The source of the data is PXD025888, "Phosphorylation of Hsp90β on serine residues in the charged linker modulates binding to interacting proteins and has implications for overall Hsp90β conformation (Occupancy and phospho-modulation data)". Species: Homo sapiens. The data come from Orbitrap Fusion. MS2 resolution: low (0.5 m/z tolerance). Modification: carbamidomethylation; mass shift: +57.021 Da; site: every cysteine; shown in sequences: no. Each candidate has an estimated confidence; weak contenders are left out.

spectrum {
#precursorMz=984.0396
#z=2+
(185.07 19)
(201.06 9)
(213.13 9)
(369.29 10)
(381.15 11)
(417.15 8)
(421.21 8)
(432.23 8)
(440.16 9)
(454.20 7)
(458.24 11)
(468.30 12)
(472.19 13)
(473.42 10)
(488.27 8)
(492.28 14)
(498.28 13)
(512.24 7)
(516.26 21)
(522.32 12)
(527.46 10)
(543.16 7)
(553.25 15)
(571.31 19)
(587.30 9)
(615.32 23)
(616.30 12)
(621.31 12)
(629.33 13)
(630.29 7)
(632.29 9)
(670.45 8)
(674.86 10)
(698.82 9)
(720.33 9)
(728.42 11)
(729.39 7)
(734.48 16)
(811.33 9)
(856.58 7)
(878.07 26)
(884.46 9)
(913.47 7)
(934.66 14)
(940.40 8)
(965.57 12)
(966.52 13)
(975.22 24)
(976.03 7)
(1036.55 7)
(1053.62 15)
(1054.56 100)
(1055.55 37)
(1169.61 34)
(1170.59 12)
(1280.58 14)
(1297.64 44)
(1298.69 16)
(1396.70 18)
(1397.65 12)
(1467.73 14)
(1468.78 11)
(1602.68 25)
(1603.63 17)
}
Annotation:
ion	m/z
y(3)+ +HVR[Label:13C(6)15N(4)]	421.21
y(4)+ +A	492.28
y(5)+ +E	621.31
y(6)+ +V	720.33
y(7)+ +K[Label:13C(6)15N(2)]	856.58
y(9)+ +PT	1054.56
y(10)+ +D	1169.61
y(11)+ +Q	1297.64
y(12)+ +V	1396.70
y(12)++	698.82
y(13)+ +A	1467.73
y(13)++	734.48
y(16)++ +GTE	878.07
y(17)++ +L	934.66
b(2)+ +VL	213.13
b(6)+	571.31
b(7)+ +V	670.45
b(9)+ +QD	913.47
y(8)-NH3+	940.40
y(9)-H2O+	1036.55
y(11)-NH3+	1280.58
b(6)-H2O+	553.25
a(5)+	472.19
a(6)+	543.16
y(1)+ or a(2)+	185.07
parent-H2O++	975.22
y(9)+ isotope	1055.55
y(10)+ isotope	1170.59
y(11)+ isotope	1298.69
y(12)+ isotope	1397.65
y(13)+ isotope	1468.78
Top candidate: VLGTEAVQDPTK[Label:13C(6)15N(2)]VEAHVR[Label:13C(6)15N(4)] [firm, 99%]
Modified residues: a heavy SILAC label on K12 and a heavy SILAC label on R18
Elemental formula: C72[13C]12H141N19[15N]6O28
Precursor error: +2.2 ppm
Share of listed intensity explained: 60%
Backbone bonds with an ion: 12 of 17
Species: Homo sapiens
Measured neutral mass: 1966.065 Da